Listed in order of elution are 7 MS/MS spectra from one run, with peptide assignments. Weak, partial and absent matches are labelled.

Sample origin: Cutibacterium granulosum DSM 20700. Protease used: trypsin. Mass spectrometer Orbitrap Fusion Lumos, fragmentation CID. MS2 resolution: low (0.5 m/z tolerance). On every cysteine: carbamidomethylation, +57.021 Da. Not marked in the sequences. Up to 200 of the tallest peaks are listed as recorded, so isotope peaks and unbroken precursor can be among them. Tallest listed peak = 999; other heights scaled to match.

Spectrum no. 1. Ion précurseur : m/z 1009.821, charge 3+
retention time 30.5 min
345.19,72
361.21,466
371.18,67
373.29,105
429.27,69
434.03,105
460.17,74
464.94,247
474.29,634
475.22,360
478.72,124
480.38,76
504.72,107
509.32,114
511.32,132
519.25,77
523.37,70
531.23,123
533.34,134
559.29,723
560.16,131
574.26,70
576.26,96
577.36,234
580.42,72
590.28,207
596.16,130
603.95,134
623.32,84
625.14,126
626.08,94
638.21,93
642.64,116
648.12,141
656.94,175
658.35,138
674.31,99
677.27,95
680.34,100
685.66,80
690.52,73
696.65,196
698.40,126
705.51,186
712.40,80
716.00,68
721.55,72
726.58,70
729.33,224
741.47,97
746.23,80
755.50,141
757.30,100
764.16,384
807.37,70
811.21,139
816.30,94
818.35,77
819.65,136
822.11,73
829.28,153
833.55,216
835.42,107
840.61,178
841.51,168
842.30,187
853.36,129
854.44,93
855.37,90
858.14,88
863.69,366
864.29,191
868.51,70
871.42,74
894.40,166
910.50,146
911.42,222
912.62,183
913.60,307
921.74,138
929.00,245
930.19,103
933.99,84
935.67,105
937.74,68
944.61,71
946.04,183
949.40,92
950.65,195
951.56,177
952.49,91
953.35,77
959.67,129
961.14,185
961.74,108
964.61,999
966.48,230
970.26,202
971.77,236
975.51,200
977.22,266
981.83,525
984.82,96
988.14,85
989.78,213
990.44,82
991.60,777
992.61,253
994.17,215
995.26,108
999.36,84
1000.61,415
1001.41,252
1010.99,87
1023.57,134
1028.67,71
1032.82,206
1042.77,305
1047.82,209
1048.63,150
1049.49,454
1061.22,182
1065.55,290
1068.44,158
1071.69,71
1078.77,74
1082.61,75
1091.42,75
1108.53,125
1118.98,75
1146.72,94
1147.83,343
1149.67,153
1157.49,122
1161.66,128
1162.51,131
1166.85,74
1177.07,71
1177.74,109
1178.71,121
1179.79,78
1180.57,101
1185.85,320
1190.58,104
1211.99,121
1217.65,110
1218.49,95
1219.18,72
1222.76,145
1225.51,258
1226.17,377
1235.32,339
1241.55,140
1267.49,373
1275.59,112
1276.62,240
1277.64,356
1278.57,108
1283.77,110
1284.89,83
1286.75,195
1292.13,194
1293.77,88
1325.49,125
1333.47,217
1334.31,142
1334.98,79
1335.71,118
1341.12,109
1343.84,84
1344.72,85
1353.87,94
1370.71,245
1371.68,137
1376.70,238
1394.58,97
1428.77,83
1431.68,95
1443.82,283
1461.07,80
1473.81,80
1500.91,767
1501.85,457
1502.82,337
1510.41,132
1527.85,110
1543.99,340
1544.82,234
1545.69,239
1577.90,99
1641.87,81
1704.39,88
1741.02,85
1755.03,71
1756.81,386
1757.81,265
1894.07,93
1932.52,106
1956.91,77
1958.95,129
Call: STRVDVAAQ(+0.98)AASEVDRPAHTTGNDTDKDV, probability 65% or STRVDVAAQAASEVDRPAHTTGNDTDKDV selected as M+1, probability 30%
The extra dalton could be deamidation or an isotope peak.
Fragment ions, assuming the first: y(3) +KDV (361.21), y(5) +TD (577.36), y(8) +GND (863.69), y(9) +T (964.61), y(10) +T (1065.55), y(13) +PAH (1370.71), y(14) 2+ +R (764.16), y(15) +D (1641.87), y(16) +V (1741.02), y(17) 2+ +E (935.67), y(18) +S (1956.91), y(23) 2+ (1185.85), y(24) 2+ +V (1235.32), b(3) +STR (345.19), b(5) +VD (559.29), b(6) +V (658.35), b(10) (1000.61), b(11) +A (1071.69), b(17) (1755.03), b(18) 2+ +A (913.60), b(19) 2+ +H (981.83), b(20) 2+ +T (1032.82), b(24) 2+ (1226.17), b(25) 2+ +T (1276.62), b(5) iso1 (560.16), y(13) iso1 (1371.68)

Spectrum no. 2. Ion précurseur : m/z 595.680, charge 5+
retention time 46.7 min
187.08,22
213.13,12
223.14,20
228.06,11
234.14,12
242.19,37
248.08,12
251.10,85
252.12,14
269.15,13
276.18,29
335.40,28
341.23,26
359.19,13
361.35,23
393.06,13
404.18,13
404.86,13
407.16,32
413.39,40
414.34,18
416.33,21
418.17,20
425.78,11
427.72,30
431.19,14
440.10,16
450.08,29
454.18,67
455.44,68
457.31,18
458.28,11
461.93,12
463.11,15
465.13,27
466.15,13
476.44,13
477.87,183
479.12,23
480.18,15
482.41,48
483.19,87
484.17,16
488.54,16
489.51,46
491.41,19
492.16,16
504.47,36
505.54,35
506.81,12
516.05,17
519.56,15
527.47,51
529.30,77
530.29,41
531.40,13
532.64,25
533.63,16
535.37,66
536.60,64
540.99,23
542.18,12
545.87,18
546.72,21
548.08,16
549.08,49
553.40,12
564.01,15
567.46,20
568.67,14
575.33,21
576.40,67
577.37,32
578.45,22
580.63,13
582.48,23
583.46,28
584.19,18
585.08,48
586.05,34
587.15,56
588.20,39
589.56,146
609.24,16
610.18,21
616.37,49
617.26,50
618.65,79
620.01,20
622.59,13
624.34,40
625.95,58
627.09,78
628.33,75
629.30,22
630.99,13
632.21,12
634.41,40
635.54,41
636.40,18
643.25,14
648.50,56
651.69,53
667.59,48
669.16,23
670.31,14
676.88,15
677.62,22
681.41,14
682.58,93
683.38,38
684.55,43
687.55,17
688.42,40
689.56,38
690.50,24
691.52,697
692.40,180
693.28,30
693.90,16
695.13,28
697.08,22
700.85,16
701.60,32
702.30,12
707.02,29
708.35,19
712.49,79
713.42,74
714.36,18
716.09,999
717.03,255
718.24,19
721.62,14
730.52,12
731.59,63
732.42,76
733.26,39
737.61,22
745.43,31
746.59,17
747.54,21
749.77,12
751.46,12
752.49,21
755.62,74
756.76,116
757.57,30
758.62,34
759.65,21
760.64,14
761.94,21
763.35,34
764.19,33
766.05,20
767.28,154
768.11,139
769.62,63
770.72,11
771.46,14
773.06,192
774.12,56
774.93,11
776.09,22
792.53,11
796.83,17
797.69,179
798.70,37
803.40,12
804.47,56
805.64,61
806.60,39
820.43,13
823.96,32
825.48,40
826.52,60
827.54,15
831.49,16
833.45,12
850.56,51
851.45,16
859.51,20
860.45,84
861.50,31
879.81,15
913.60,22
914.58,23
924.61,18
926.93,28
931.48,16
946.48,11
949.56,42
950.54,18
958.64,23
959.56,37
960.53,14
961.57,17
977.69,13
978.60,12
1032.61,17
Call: HMTIWGNHSSTQ(+0.98)YPDLFHTEVCGKK, probability 45% or HMTIWGN(+0.98)HSSTQYPDLFHTEVCGKK, probability 40% or something unlisted, probability 15%
Positional isomers that this scan does not fully resolve.
Fragment ions, assuming the first: y(12) 2+ (716.09), y(12) 3+ (477.87), y(13) 2+ +Y (797.69), b(4) (483.19), b(12) 2+ (691.52), b(13) 2+ +Y (773.06), b(2)-H2O (251.10), b(12)-H2O 2+ (682.58), b(4) iso1 (484.17)

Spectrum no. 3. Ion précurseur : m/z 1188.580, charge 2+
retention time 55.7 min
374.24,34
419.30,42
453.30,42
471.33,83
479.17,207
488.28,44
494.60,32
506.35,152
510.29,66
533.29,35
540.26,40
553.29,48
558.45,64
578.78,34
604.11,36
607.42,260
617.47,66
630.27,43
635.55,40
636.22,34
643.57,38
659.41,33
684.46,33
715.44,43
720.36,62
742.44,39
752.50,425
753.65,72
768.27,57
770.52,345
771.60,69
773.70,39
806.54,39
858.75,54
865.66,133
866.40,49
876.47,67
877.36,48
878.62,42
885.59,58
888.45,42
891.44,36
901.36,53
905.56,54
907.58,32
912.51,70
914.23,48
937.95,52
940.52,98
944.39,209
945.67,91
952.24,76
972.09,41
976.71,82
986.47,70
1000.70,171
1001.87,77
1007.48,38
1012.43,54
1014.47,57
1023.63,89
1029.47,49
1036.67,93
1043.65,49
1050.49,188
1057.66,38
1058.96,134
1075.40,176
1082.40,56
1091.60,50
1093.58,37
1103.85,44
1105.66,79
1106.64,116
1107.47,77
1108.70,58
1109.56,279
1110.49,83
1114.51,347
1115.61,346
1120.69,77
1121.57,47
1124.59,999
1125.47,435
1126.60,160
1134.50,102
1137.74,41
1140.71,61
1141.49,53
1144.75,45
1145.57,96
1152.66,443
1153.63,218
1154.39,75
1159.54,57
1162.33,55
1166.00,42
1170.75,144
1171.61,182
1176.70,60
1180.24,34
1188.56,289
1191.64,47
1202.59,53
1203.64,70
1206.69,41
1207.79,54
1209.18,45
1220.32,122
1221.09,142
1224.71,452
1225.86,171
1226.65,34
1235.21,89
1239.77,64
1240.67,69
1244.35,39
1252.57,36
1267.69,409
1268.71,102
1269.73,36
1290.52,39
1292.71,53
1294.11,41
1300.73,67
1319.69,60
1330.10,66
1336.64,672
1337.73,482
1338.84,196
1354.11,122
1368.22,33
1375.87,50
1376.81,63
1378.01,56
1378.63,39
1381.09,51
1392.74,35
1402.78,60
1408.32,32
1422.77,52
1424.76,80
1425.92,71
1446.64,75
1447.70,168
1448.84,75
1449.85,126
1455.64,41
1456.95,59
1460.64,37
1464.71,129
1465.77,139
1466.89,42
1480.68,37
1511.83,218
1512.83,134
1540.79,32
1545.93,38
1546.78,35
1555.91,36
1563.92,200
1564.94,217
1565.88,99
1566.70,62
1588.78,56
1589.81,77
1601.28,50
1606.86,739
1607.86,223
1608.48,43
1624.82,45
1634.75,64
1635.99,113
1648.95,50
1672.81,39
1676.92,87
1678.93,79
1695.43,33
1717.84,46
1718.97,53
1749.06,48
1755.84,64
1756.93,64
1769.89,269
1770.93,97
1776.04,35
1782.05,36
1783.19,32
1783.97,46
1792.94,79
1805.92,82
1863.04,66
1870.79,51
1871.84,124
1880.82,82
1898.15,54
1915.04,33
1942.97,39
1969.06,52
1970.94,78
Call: VLHEKYPELN(+0.98)EASPFDMIDK, probability 99%
Fragment ions: y(4) (506.35), y(7) +PFD (865.66), y(9) +AS (1023.63), y(10) +E (1152.66), y(11) +N(+0.98) (1267.69), y(14) +PEL (1606.86), y(15) +Y (1769.89), b(5) (607.42), b(6) +Y (770.52), b(9) +PEL (1109.56), b(10) +N(+0.98) (1224.71), b(12) +EA (1424.76), b(13) +S (1511.83), y(10)-H2O (1134.50), y(14)-H2O (1588.78), y(14)-NH3 (1589.81), y(16)-H2O 2+ (940.52), b(6)-H2O (752.50), b(9)-H2O (1091.60), b(10)-H2O (1206.69), b(11)-NH3 (1336.64), b(6)-H2O iso1 (753.65), b(6) iso1 (771.60), b(9) iso1 (1110.49), y(10) iso1 (1153.63), b(10) iso1 (1225.86), y(11) iso1 (1268.71), b(11)-NH3 iso1 (1337.73), b(12) iso1 (1425.92), b(13) iso1 (1512.83), y(14) iso1 (1607.86), y(15) iso1 (1770.93)

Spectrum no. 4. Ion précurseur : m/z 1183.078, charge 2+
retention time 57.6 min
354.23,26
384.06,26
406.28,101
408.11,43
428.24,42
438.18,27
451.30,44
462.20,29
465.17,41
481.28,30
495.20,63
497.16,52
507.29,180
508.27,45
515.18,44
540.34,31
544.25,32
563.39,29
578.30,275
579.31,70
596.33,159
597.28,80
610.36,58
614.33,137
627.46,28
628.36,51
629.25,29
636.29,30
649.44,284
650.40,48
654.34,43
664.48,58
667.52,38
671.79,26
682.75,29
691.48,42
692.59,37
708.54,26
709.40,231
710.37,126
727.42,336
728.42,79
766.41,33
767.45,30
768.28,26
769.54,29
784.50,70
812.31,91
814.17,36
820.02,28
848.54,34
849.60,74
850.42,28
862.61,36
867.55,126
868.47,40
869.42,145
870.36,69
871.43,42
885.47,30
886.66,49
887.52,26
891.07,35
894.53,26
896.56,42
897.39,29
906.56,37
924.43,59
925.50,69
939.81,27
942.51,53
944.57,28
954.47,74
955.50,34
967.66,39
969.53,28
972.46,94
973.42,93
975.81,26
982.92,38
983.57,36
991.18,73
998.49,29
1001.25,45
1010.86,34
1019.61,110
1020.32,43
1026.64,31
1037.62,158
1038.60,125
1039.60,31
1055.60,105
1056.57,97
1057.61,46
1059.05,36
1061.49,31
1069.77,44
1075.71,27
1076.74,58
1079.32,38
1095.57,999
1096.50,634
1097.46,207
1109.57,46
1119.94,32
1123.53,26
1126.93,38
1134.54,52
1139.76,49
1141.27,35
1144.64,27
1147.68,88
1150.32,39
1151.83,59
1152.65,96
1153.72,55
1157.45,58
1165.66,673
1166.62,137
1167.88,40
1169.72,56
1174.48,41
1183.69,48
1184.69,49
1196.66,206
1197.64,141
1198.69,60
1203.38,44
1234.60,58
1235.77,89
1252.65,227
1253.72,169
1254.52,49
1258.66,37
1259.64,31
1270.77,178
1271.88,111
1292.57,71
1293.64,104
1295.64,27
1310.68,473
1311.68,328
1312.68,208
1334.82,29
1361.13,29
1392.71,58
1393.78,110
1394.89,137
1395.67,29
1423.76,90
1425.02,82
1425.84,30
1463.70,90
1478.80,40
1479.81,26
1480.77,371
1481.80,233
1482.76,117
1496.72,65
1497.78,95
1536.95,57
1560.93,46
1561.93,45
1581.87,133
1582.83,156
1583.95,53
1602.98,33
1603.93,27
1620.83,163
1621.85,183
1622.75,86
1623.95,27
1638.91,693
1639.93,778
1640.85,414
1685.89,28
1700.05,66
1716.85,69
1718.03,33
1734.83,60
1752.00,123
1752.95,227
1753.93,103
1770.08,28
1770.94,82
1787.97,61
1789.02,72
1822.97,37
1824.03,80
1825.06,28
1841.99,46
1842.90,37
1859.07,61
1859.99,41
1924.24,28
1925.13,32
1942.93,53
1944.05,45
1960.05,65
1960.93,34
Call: VN(+0.98)LGGTAIGTGINTPEGYAATACR, probability 85% or something unlisted, probability 15%
Fragment ions: y(3) +ACR (406.28), y(4) +T (507.29), y(5) +A (578.30), y(6) +A (649.44), y(7) +Y (812.31), y(8) +G (869.42), y(9) +E (998.49), y(10) +P (1095.57), y(11) +T (1196.66), y(12) +N (1310.68), y(13) +I (1423.76), y(14) +G (1480.77), y(15) +T (1581.87), y(16) +G (1638.91), y(17) +I (1752.00), y(18) +A (1822.97), y(21) 2+ +GGT (1019.61), b(7) (614.33), b(8) +I (727.42), b(9) +G (784.50), b(10) +T (885.47), b(11) +G (942.51), b(12) +I (1055.60), b(13) +N (1169.72), b(14) +T (1270.77), b(18) (1716.85), b(19) +A (1787.97), b(20) +A (1859.07), b(21) +T (1960.05), y(12)-NH3 (1293.64), y(14)-NH3 (1463.70), y(16)-H2O (1620.83), y(16)-NH3 (1621.85), b(7)-H2O (596.33), b(8)-H2O (709.40), b(9)-H2O (766.41), b(10)-H2O (867.55), b(11)-NH3 (925.50), b(12)-H2O (1037.62), b(13)-NH3 (1152.65), b(14)-H2O (1252.65), b(16)-H2O (1478.80), b(19)-NH3 (1770.94), b(20)-NH3 (1841.99), y(4) iso1 (508.27), y(5) iso1 (579.31), y(6) iso1 (650.40), b(8) iso1 (728.42), y(8) iso1 (870.36), y(10) iso1 (1096.50), b(13)-NH3 iso1 (1153.72), y(11) iso1 (1197.64), b(14) iso1 (1271.88), y(12) iso1 (1311.68), y(14) iso1 (1481.80), y(15) iso1 (1582.83), y(16)-NH3 iso1 (1622.75), y(16) iso1 (1639.93), b(18) iso1 (1718.03), b(19) iso1 (1789.02), b(20)-NH3 iso1 (1842.90), b(20) iso1 (1859.99), b(21) iso1 (1960.93)

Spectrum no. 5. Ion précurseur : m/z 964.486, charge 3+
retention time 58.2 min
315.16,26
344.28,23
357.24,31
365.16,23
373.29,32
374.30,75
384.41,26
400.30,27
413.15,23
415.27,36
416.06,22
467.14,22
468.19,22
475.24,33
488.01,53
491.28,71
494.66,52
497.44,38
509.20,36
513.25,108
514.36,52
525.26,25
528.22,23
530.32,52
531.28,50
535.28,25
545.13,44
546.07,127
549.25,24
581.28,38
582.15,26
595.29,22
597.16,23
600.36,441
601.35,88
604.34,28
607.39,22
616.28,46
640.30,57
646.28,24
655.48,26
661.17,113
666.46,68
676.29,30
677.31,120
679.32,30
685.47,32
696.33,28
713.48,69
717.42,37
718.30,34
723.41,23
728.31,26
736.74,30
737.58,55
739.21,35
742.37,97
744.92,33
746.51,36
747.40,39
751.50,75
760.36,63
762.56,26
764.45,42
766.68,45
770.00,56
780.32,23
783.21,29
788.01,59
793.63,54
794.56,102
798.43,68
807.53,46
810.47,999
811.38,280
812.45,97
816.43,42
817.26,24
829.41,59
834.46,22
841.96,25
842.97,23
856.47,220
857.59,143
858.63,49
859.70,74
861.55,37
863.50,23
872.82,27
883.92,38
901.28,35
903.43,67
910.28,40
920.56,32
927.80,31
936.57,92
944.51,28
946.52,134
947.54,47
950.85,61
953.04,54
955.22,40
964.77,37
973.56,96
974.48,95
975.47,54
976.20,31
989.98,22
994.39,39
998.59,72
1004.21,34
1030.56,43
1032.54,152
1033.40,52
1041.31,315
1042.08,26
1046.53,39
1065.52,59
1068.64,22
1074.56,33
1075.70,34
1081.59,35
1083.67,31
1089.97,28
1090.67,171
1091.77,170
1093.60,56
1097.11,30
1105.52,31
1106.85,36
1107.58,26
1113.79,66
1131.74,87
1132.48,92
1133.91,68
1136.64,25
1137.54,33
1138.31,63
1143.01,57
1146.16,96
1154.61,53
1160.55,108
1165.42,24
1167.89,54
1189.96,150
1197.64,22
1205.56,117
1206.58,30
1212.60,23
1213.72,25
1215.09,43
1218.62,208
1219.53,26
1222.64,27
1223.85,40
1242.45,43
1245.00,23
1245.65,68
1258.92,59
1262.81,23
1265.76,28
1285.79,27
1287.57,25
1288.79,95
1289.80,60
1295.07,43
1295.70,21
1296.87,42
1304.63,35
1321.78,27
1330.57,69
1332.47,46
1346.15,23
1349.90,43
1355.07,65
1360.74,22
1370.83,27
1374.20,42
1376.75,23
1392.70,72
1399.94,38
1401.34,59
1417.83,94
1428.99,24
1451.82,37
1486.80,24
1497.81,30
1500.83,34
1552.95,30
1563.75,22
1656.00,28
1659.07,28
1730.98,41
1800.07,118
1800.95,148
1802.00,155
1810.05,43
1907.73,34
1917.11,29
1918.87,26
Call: RPFM(+15.99)VVATQNPIEMEGTYPLPEAQR selected as M+1, probability 55% or RPFMVVATQNPIEM(+15.99)EGTYPLPEAQR selected as M+1, probability 30% or something unlisted, probability 15%
Positional isomers that this scan does not fully resolve.
Fragment ions, assuming the first: y(3) +AQR (374.30), y(5) +PE (600.36), y(6) +L (713.48), y(7) +P (810.47), y(8) +Y (973.56), y(9) +T (1074.56), y(10) +G (1131.74), b(6) (746.51), b(9) +ATQ (1046.53), b(10) +N (1160.55), b(12) +PI (1370.83), b(18) 2+ (1041.31), b(20) 2+ +PL (1146.16), b(12)-H2O 2+ or b(12)-NH3 2+ (677.31), y(5) iso1 (601.35), y(7) iso1 (811.38)

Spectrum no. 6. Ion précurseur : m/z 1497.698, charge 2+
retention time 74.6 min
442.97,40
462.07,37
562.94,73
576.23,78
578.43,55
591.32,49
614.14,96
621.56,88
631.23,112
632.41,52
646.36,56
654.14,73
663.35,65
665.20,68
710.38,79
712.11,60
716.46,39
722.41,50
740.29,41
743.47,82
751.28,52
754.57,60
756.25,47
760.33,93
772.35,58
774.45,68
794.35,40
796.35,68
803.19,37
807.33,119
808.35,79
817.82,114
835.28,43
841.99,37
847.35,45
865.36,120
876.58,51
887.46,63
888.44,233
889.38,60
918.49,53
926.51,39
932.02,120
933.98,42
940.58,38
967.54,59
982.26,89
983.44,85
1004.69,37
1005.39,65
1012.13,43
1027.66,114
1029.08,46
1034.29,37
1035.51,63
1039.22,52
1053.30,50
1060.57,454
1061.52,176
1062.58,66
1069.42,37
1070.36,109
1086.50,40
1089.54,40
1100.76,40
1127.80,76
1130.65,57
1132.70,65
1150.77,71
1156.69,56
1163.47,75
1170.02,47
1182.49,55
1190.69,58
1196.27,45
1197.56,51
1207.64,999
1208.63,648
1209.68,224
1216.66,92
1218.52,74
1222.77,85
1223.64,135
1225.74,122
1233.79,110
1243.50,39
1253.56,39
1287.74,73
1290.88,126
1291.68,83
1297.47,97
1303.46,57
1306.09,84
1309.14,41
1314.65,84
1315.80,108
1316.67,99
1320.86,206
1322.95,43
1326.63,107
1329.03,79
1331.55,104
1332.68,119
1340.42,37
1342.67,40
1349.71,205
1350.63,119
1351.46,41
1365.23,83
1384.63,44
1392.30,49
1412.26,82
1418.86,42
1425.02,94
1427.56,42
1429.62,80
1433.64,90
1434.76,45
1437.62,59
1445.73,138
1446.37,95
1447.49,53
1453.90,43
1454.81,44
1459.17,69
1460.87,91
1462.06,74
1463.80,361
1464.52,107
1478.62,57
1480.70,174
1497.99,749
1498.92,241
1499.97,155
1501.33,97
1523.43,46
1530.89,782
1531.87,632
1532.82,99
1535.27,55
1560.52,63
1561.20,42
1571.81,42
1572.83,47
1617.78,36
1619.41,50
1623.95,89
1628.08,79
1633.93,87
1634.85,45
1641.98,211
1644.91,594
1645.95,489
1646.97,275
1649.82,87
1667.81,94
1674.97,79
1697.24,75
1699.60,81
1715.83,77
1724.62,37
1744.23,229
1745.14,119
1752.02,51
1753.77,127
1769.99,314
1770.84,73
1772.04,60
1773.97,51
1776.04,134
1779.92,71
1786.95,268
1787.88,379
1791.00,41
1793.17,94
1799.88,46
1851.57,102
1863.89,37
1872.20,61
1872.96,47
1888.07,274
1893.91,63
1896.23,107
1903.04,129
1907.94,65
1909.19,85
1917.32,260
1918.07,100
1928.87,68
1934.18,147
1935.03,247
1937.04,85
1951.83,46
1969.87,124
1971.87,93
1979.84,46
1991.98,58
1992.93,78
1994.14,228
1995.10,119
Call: NGFMNYDSASYVNPLIFGDGAEGITNAR selected as M+1, probability 70% or NGFMNYDSASYVN(+0.98)PLIFGDGAEGITNAR, probability 10% or N(+0.98)GFMNYDSASYVNPLIFGDGAEGITNAR, probability 5% or something unlisted, probability 15%
The extra dalton could be deamidation or an isotope peak.
Fragment ions, assuming the first: y(6) (631.23), y(7) +E (760.33), y(9) +GA (888.44), y(11) +GD (1060.57), y(12) +F (1207.64), y(13) +I (1320.86), y(14) +L (1433.64), y(15) +P (1530.89), y(16) +N (1644.91), y(17) +V (1744.23), y(19) +SY (1994.14), b(12) (1349.71), b(13) +N (1463.80), b(16) +PLI (1786.95), b(17) +F (1934.18), y(7)-NH3 (743.47), y(12)-NH3 (1190.69), b(6)-NH3 (710.38), b(12)-H2O (1331.55), b(12)-NH3 (1332.68), b(13)-H2O (1445.73), b(16)-NH3 (1769.99), y(6) iso1 (632.41), y(9) iso1 (889.38), y(11) iso1 (1061.52), y(12) iso1 (1208.63), b(12) iso1 (1350.63), y(14) iso1 (1434.76), y(15) iso1 (1531.87), y(16) iso1 (1645.95), y(17) iso1 (1745.14), b(16)-NH3 iso1 (1770.84), y(19) iso1 (1995.10)

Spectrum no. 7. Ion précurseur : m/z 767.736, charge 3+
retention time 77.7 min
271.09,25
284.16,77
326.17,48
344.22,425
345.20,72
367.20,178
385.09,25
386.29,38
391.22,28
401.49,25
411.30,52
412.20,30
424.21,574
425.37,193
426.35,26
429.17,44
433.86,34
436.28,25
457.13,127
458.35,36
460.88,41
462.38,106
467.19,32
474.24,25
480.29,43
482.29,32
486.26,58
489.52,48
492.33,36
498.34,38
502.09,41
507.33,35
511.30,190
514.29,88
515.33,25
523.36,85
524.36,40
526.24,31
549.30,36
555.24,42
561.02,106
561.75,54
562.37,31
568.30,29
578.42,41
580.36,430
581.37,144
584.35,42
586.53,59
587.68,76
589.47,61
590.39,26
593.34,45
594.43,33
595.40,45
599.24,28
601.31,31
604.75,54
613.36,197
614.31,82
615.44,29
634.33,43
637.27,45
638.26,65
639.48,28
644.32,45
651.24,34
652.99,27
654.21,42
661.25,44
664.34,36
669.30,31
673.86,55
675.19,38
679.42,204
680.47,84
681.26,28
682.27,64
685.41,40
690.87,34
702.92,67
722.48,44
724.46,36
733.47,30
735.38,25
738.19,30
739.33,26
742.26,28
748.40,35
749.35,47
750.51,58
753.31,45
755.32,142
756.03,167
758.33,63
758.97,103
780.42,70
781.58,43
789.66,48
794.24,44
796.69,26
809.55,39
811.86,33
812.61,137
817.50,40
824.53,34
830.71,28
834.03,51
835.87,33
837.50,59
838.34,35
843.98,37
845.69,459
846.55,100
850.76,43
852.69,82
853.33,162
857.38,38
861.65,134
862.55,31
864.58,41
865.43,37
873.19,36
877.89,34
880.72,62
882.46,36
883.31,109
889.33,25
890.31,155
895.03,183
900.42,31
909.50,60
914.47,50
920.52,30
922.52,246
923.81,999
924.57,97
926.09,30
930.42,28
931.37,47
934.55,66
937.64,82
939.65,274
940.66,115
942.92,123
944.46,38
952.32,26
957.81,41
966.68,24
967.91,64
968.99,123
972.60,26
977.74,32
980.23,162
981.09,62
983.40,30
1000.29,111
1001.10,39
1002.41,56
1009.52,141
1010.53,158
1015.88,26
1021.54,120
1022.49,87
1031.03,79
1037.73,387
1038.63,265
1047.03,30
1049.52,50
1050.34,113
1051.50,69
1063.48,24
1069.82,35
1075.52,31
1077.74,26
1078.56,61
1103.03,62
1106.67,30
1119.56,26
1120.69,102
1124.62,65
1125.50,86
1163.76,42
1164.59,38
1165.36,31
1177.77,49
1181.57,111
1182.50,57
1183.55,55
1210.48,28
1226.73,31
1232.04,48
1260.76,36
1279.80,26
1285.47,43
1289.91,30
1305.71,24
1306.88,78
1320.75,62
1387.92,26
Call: RFSFTALVVVGDGN(+0.98)GTVGVGYGK, probability 95%
Fragment ions: y(3) +YGK (367.20), y(4) +G (424.21), y(5) +V (523.36), y(6) +G (580.36), y(7) +V (679.42), y(8) +T (780.42), y(9) +G (837.50), y(11) +GN(+0.98) (1009.52), y(12) +D (1124.62), y(13) +G (1181.57), b(3) +RFS (391.22), b(8) (922.52), b(9) +V (1021.54), b(9) 2+ (511.30), b(10) +V (1120.69), b(10) 2+ (561.02), b(11) +G (1177.77), b(17) 2+ (861.65), b(18) 2+ +G (890.31), b(19) 2+ +V (939.65), b(17)-H2O 2+ (852.69), y(4) iso1 (425.37), y(5) iso1 (524.36), y(6) iso1 (581.37), y(7) iso1 (680.47), y(8) iso1 (781.58), y(9) iso1 (838.34), b(9) iso1 (1022.49), y(13) iso1 (1182.50)